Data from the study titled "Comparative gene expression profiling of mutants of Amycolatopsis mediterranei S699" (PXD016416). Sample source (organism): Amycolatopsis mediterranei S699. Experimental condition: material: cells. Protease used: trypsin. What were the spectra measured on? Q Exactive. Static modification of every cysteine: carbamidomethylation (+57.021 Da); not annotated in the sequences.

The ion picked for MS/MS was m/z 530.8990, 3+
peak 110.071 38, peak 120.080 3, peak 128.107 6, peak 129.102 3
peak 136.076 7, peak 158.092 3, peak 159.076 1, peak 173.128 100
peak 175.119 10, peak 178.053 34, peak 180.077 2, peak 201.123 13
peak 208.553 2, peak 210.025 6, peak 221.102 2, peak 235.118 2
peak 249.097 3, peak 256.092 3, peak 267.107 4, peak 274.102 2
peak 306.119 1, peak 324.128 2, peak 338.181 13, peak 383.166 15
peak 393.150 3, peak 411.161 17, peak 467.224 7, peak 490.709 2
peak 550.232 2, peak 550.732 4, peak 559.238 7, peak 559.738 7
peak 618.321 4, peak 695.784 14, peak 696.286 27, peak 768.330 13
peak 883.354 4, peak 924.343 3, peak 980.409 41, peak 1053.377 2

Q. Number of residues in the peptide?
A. It has 13 residues.

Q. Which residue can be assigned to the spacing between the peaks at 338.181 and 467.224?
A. The gap equals 129.043 and corresponds to glutamate (E), which has a residue mass of 129.043.

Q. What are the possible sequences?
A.
- SISGEHPDWDEYR 99%

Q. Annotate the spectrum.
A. {"110.071": "imm(H)", "136.076": "imm(Y)", "158.092": "y1-NH3", "173.128": "a2", "175.119": "y1", "201.123": "b2", "235.118": "int HP", "249.097": "int EH-H2O", "256.092": "int SGE-H2O", "267.107": "int EH", "274.102": "int SGE", "306.119": "int GEH-H2O", "324.128": "int GEH", "338.181": "y2", "411.161": "int SGEH", "467.224": "y3", "490.709": "y7++", "550.232": "y8-H2O++", "559.238": "y8++", "559.738": "y8++ iso1", "695.784": "y11++", "768.330": "y5", "883.354": "y6", "980.409": "y7"}

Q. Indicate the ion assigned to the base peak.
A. Ion a2 is the peak at m/z 173.128: the first 2 residues (SI), charge 1+, minus CO.

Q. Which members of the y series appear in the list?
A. y1, y2, y3, y5, y6, y7, y8 and y11.

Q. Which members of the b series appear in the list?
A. b2.